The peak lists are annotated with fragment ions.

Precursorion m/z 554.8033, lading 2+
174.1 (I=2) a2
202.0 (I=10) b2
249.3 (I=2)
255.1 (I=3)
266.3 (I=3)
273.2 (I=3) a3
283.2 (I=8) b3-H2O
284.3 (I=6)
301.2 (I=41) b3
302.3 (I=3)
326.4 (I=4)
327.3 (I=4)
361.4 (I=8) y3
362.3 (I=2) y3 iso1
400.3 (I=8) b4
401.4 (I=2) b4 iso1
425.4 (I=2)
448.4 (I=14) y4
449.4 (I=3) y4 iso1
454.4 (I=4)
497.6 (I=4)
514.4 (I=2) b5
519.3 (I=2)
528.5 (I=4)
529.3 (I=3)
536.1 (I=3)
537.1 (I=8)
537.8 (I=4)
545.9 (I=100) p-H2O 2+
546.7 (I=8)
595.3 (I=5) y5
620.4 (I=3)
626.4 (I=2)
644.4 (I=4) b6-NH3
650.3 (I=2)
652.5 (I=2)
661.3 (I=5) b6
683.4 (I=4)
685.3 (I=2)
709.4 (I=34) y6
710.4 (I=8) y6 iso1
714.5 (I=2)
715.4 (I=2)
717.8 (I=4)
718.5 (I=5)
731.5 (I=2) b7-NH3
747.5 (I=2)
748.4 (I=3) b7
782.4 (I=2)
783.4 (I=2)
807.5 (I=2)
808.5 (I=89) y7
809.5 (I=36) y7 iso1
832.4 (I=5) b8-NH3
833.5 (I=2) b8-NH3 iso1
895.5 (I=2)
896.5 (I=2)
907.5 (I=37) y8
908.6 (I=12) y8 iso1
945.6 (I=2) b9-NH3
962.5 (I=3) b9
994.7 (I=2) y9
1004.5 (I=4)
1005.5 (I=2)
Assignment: NSVVNFSTIK
P(correct): 0.99
Modifications: none
Molecular formula: C49H81N13O16
Mass error: -0.3 ppm
Matched intensity: 80%
Backbone bonds with an ion: 8 of 9
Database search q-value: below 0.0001
Order not fixed by the main ion series: T8-I9

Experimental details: The study's record names Bathymodiolus thermophilus and Bathymodiolus azoricus. Experimental condition: material: gill tissue. For digestion, trypsin was used. Fragments were measured at unit resolution, so match them within 0.5 m/z.